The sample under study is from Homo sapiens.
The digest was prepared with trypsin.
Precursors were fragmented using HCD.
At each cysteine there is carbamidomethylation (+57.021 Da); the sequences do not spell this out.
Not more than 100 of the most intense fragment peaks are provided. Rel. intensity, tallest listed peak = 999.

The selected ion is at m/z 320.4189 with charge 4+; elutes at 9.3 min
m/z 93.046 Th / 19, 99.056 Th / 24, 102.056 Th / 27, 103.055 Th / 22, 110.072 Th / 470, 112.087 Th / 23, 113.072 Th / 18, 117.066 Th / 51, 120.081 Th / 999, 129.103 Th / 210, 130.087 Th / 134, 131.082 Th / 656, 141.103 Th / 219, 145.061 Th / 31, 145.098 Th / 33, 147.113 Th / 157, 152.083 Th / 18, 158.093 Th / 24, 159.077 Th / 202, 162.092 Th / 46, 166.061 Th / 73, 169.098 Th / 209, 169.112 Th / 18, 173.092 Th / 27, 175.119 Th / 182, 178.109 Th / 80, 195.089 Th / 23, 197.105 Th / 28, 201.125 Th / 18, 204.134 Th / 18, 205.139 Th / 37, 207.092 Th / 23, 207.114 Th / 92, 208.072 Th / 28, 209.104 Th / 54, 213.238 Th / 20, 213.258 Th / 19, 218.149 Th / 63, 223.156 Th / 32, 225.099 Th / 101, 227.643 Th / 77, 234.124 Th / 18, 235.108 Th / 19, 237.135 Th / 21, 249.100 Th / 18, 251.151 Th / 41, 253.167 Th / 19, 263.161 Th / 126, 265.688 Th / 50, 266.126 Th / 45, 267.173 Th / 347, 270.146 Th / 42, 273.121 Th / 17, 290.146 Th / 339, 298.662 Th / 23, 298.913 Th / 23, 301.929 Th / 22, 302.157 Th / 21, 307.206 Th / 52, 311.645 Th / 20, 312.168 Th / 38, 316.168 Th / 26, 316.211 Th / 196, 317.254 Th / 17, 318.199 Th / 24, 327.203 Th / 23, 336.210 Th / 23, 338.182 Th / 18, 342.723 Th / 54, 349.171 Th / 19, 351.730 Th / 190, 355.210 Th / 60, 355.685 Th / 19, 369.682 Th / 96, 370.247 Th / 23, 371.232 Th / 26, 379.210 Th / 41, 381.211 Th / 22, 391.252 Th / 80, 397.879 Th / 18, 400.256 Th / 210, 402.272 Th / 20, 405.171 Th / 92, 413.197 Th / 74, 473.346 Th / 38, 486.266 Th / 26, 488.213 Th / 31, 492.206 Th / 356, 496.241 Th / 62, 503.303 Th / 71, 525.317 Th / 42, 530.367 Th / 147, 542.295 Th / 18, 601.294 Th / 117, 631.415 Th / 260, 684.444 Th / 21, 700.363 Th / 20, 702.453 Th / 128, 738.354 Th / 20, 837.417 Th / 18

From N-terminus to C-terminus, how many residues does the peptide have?
It contains 11 residues.

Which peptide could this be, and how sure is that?
SHIRTDDVHAK, confident, 99%

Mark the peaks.
110.072 → imm(H)
112.087 → imm(R-NH3)
129.103 → y1-H2O
130.087 → y1-NH3
147.113 → y1
178.109 → y3 2+
197.105 → a2
201.125 → y2-NH3
218.149 → y2
225.099 → b2
227.643 → y4 2+
298.662 → y10 4+
298.913 → y10 4+ 13C
316.168 → p-NH3 4+
338.182 → b3
355.210 → y3
355.685 → b6 2+
397.879 → y10 3+
413.197 → b7 2+